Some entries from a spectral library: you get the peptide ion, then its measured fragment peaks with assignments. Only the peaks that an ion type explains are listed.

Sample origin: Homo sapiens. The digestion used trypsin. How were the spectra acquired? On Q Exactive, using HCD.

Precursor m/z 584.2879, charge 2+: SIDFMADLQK
120.081=16 Imm-F
129.102=12 y1-18
130.086=6 y1-17
147.113=9 y1
173.128=100 a2
183.113=2 b2-18
201.123=30 b2
229.119=4 internal ID
235.107=16 internal DF-28
242.149=3 internal LQ
257.161=4 y2-18
258.144=7 y2-17
263.102=11 internal DF
275.171=4 y2
316.151=14 b3
318.111=6 internal MAD
388.253=4 y3
394.144=4 internal DFM
463.222=3 b4
465.178=3 internal DFMA
503.282=5 y4
574.320=10 y5
705.358=13 y6
852.425=10 y7
967.452=40 y8
Conf.: very high

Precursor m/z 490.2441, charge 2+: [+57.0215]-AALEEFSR
112.087=5 Imm-R-17
120.081=8 Imm-F
157.108=3 y1-18
157.133=5 internal AL-28
158.092=7 y1-17
172.108=100 a2
175.119=16 y1
185.128=3 internal AL
200.103=67 b2
207.113=2 internal FS-28
215.139=6 internal LE-28
235.108=2 internal FS
241.082=2 internal EE-18
243.133=10 internal LE
245.123=8 y2-17
259.091=5 internal EE
262.152=6 y2
313.187=8 b3
372.175=3 internal LEE
390.696=3 y6(2+)
391.204=2 y3-18
392.192=4 y3-17
409.219=12 y3
442.227=2 b4
520.250=2 y4-18
521.238=1 y4-17
538.261=23 y4
571.269=1 b5
649.296=5 y5-18
667.303=47 y5
762.375=2 y6-18
763.366=2 y6-17
780.387=92 y6
851.423=23 y7
Conf.: high